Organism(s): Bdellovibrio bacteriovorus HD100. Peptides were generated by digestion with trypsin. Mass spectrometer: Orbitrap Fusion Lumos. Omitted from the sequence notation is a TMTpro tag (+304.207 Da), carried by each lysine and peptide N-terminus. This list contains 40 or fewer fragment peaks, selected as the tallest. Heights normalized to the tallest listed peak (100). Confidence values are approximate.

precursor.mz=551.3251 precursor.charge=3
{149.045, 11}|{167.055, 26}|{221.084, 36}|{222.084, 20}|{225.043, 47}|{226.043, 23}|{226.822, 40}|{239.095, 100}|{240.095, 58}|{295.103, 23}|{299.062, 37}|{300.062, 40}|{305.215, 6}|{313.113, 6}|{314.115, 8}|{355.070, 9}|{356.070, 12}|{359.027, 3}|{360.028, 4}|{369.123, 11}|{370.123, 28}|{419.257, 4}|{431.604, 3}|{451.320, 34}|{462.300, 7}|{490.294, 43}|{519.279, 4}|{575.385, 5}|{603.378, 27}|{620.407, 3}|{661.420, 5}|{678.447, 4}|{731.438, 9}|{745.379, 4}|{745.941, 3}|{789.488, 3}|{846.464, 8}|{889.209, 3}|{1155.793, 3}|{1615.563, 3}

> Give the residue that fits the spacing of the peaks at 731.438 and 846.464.
Subtraction gives 115.026, which matches the residue mass of aspartate (D) (115.027).

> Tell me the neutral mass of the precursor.
Neutral mass = 3 × (m/z − 1.00728) = 1650.953 Da.

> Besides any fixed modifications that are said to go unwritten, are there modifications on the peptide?
No modification to report.

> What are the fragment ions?
y1 451.32, y3 678.45, b2 419.26, b3 490.29, b4 603.38, b5 731.44, b6 846.46, y3-NH3 661.42, a3 462.30, a4 575.39, cleaved tag 305.22

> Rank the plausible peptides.
* GGALQDQQVK (99%)

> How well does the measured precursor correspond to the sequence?
The mass error is -0.9 ppm, as the calculated m/z is 551.3256.

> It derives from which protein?
Flagellar hook protein FlgE (flgE, Q6MHY9), residues 264 to 273.

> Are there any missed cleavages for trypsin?
Zero.

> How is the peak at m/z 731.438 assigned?
That's b5 at m/z 731.438, in other words the first 5 residues (GGALQ), charge 1+.